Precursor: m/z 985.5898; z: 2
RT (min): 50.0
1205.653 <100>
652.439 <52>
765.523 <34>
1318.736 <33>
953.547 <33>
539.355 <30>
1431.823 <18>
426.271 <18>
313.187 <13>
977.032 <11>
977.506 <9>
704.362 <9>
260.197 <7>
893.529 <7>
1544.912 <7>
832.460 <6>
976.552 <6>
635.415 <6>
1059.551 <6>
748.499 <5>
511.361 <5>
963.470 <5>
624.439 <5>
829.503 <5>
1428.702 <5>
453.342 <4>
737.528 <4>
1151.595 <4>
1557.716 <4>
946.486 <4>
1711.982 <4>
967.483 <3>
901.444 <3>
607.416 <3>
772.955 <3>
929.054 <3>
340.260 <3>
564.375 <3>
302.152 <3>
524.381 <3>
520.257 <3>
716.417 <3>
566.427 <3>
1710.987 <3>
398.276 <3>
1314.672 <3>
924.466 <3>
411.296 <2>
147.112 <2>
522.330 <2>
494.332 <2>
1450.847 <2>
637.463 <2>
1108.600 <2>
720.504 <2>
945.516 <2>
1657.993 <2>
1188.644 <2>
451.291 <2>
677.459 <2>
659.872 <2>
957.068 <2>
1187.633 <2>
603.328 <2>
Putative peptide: IAQLLLLPYIKGGNSEIK
Match confidence: 0.99
Modifications: none | Calculated mass: 1969.1612 Da | Mass error: +2.0 ppm | Explained intensity: 74% | Backbone bonds with an ion: 12 of 17 | Stretches of unproven order: Y9-I10, G12-E16
Assignments: 147.11 [y1], 260.20 [y2], 313.19 [b3], 340.26 [int(LLL)], 398.28 [a4], 426.27 [b4], 453.34 [int(LLLL)], 511.36 [a5], 522.33 [b5-NH3], 539.36 [b5], 603.33 [y11 2+], 635.42 [b6-NH3], 652.44 [b6], 659.87 [y12 2+], 704.36 [y7], 716.42 [y13 2+], 737.53 [a7], 748.50 [b7-NH3], 765.52 [b7], 772.96 [y14 2+], 829.50 [y15 2+], 832.46 [y8], 893.53 [y16 2+], 929.05 [y17 2+], 1108.60 [y10], 1187.63 [y11-H2O], 1188.64 [y11-H2O isotope], 1205.65 [y11], 1318.74 [y12], 1431.82 [y13], 1544.91 [y14], 1657.99 [y15], 1710.99 [b16], 1711.98 [b16 isotope]

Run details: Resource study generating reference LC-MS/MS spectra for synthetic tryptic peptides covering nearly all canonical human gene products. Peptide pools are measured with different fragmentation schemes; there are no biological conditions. Recorded for this sample: run type: standard. Peptide fragmentation: HCD. The peptides are synthetic standards.